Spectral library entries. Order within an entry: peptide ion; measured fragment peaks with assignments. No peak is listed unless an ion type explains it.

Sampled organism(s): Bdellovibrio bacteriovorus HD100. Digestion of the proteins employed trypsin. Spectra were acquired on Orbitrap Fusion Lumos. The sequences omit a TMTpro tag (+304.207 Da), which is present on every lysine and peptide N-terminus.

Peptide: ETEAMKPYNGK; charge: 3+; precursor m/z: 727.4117
305.214 826 cleaved tag
434.258 234 b(1)
451.319 999 y(1)
508.343 284 y(2)
622.386 241 y(3)
649.865 506 b(6) 2+
657.906 152 y(6) 2+
664.349 242 b(3)
866.418 309 b(5)
882.497 969 y(5)
Confidence: secure

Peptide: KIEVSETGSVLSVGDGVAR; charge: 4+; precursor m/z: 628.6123
175.119 96 y(1)
201.123 37 internal LS
229.129 76 y(2)-NH3
246.157 35 y(2)
305.213 46 cleaved tag
369.263 85 b(1) 2+
385.220 42 y(4)-NH3
402.245 557 y(4)
425.803 194 b(2) 2+
490.325 356 b(3) 2+
517.273 175 y(5)
539.859 533 b(4) 2+
574.294 878 y(6)
574.367 77 b(5)-H2O 2+
574.871 87 b(5)-H2O 2+ isotope
583.376 326 b(5) 2+
638.893 112 b(6)-H2O 2+
647.896 570 b(6) 2+
673.363 312 y(7)
698.421 237 b(7) 2+
726.931 304 b(8) 2+
727.432 395 b(8) 2+ isotope
760.394 806 y(8)
761.442 659 b(9)-H2O 2+
770.446 701 b(9) 2+
770.947 999 b(9) 2+ isotope
810.975 201 b(10)-H2O 2+
811.476 334 b(10)-NH3 2+
873.478 403 y(9)
911.534 128 b(12)-NH3 2+
Confidence: secure

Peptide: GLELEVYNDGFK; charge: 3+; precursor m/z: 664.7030
136.075 323 Y immonium
230.076 79 internal ND
243.133 41 internal LE
278.113 69 internal YN
305.214 74 cleaved tag
393.139 35 internal YND
451.319 658 y(1)
475.319 132 b(2)
576.366 62 a(3)
598.387 183 y(2)
604.362 669 b(3)
655.407 293 y(3)
689.451 57 a(4)
717.445 402 b(4)
770.435 195 y(4)
818.493 84 a(5)
846.487 999 b(5)
884.482 111 y(5)
945.557 306 b(6)
Confidence: secure